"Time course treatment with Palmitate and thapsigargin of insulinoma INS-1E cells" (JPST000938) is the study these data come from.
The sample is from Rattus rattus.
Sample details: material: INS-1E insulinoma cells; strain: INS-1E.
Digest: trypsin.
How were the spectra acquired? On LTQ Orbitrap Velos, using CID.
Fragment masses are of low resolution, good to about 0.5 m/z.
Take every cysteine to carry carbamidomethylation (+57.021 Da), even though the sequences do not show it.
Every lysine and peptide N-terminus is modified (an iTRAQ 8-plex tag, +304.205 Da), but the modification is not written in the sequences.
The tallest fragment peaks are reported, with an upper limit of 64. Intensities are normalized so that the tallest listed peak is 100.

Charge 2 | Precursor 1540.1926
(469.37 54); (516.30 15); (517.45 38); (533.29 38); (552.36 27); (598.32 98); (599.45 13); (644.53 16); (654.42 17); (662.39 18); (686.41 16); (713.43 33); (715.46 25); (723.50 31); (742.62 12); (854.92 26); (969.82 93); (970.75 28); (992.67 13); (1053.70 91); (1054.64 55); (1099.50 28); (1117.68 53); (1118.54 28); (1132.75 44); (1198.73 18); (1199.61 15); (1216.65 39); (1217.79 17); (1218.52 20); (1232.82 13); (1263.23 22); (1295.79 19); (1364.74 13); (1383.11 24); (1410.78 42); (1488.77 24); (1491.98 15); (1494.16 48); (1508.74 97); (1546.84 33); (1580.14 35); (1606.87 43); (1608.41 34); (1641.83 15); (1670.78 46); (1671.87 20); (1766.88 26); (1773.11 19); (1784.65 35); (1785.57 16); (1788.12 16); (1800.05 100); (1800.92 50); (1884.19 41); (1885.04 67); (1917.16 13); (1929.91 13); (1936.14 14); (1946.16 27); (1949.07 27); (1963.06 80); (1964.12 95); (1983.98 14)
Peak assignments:
  533.29 y(4)
  662.39 y(5)
  1117.68 y(9)
  1670.78 y(13)
  1784.65 y(14)
  517.45 b(2)
  654.42 b(3)
  969.82 b(6)
  1132.75 b(7)
  1295.79 b(8)
  1800.05 b(12)
  1963.06 b(13)
  516.30 y(4)-NH3
  644.53 y(5)-H2O
  1099.50 y(9)-H2O
  1766.88 y(14)-H2O
  1929.91 y(15)-H2O
  723.50 b(4)-H2O
  1946.16 b(13)-NH3
  970.75 b(6) iso1
  1118.54 y(9) iso1
  1671.87 y(13) iso1
  1785.57 y(14) iso1
  1800.92 b(12) iso1
  1964.12 b(13) iso1
Match: IVHSLDYYNTCEYPNEDEM[+15.9949]PNR 0.99
PTMs: oxidation on M19; Formula: C125[13C]7H195N34[15N]O46S2; Theoretical neutral mass: 3078.3642 Da; Error: +2.1 ppm; Matched intensity: 44%; Cleavages seen: 10 of 21; Neutral mass: 3078.371 Da; Residues whose order the peaks leave open: I1-V2, S4-D6, T10-E12, P14-D17, M19-R22